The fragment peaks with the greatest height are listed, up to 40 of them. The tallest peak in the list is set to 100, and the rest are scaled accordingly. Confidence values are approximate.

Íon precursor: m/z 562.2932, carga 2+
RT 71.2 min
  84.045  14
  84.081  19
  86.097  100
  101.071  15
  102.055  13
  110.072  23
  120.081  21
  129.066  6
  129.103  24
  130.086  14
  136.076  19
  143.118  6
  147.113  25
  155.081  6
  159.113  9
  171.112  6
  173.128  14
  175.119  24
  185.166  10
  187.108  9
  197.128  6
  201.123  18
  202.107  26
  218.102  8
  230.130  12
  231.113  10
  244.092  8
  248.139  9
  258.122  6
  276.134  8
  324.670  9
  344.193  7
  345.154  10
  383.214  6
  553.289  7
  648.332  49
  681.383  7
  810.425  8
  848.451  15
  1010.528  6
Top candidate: QFSIPTSSTR - good, 90%
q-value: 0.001
From protein: SH2 domain-containing protein (C07E3.3, K8FDZ1)
Location: 131-140
Order not shown by the fragments: Q1-F2, S3-I4, P5-T9
Ions assigned: 175.12 = y1, 648.33 = y6, 324.67 = y6++, 848.45 = y8, 276.13 = b2, 258.12 = b2-H2O, 345.15 = b3-H2O, 101.07 = a1, 248.14 = a2, 553.29 = p-H2O++, 173.13 = int(SI-CO), 201.12 = int(SI), 84.05 = imm. Q-NH3, 86.10 = imm. L/I, 120.08 = imm. F

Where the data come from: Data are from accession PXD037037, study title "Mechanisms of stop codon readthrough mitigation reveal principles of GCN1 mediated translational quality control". The study's record names Caenorhabditis elegans and Homo sapiens. The enzyme used for digestion was trypsin. Fragment spectra were generated by HCD and measured on Q Exactive HF.